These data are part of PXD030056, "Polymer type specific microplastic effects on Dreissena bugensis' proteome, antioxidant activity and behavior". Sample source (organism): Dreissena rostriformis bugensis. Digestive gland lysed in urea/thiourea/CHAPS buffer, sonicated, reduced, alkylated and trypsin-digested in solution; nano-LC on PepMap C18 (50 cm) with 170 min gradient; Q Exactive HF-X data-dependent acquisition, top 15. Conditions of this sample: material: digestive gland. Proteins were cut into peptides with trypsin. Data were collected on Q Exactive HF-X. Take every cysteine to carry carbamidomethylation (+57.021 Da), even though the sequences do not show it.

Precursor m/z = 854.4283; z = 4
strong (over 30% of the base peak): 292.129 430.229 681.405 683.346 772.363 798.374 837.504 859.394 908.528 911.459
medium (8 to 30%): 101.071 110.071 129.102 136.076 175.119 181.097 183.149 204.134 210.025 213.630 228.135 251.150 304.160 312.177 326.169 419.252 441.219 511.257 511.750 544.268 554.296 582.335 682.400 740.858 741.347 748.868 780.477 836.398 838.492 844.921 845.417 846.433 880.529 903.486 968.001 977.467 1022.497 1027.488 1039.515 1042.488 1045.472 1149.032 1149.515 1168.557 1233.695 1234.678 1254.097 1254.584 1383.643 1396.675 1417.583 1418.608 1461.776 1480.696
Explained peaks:
y1 +R	175.119
y2 +E	304.160
y3 +H	441.219
y4 +L	554.296
y10	1254.584
y11 +T[Formyl]	1383.643
y12 +P	1480.696
y12++	740.858
y16++	977.467
y19++ +DVE	1149.032
y21++ +PI	1254.097
y21+++	836.398
b5	582.335
b6 +V	681.405
b7 +V	780.477
b8 +G	837.504
b8++	419.252
b9 +A	908.528
b12 +PID	1233.695
b17++	903.486
b18++ +E	968.001
a9	880.529
internal-VGA	228.135
internal-PID	326.169
immonium Q	101.071
immonium H	110.071
ID: RPLNTVVGAPIDVEKTDEPT[Formyl]QEQIDSLHER (low) or RPLNTVVGAPIDVEKTDEPTQEQIDS[Formyl]LHER (very low)
Too few site-determining ions to place the modification firmly.
Measured neutral mass: 3413.684 Da